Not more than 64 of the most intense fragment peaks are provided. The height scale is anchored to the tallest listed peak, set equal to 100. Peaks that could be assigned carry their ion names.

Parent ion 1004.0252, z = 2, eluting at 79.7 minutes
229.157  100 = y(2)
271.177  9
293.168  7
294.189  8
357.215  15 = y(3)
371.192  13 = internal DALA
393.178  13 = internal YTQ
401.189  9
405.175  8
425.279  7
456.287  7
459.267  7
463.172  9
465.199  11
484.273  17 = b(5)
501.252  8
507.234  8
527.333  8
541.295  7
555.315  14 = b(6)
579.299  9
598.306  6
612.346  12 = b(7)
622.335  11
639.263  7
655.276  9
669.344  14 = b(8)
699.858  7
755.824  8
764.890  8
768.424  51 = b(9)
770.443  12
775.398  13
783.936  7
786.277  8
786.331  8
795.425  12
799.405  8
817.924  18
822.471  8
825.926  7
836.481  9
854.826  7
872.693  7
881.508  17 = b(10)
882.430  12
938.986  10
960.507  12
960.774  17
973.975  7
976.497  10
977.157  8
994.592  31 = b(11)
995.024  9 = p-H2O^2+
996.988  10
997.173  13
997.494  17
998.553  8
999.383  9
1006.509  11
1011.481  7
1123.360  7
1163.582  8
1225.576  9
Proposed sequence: LDALAAGGVLLDNYYTQPL
Estimated confidence: 98%
Modifications: none
Chemical formula: C92H143N21O29
Calculated monoisotopic mass: 2006.0361 Da
Precursor error: -0.1 ppm
Intensity explained: 39%
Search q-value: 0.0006
Observed mass: 2006.036 Da
Termini: one end was not made by the enzyme
Residues the ladder does not order: L1-A5, D12-T16, P18-L19

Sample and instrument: Sample species: Bos taurus. Sample conditions: material: feces; setting: rewilded free-ranging herd, forest and coastal foraging; extract: microbial cell protein, in-gel tryptic digest. The sample was digested using trypsin. Instrument for these spectra: timsTOF Pro.